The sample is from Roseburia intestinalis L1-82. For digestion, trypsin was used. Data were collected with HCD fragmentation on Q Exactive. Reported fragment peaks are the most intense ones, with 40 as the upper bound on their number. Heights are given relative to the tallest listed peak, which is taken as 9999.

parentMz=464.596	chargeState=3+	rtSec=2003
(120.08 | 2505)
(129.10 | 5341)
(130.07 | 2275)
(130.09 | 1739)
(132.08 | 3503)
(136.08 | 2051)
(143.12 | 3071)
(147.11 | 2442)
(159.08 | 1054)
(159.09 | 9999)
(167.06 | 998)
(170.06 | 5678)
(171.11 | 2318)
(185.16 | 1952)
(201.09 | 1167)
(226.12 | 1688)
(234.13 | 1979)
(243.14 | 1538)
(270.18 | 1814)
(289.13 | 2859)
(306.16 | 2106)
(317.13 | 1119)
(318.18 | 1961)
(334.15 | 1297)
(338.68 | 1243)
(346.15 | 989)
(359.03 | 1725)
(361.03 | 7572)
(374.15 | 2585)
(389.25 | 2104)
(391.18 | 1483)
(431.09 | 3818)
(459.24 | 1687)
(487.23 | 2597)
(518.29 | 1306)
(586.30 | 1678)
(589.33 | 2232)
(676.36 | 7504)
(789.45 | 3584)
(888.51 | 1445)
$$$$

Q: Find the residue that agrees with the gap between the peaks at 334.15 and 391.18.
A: The gap is 57.03, which matches glycine (G), residue mass 57.02.

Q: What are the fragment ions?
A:
mz,ion
147.11,y1 +K
389.25,y3 +NK
518.29,y4 +E
589.33,y5 +A
676.36,y6 +S
338.68,y6++
789.45,y7 +L
888.51,y8 +V
334.15,b2 +WF
391.18,b3 +G
129.10,y1-H2O
130.09,y1-NH3
306.16,a2
270.18,internal-GIV
318.18,internal-FGI
120.08,immonium F
159.09,immonium W

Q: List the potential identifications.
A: WFGIVLSAENKK
Assignment confidence: confident

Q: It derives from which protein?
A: dTDP-4-dehydrorhamnose 3,5-epimerase (rfbC, C7G9J8), residues 101 to 112.

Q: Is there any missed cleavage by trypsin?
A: 1, C-terminal to K11.

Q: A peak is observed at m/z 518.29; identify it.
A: The peak at m/z 518.29 comes from y4, that is, the last 4 residues (ENKK), charge 1+.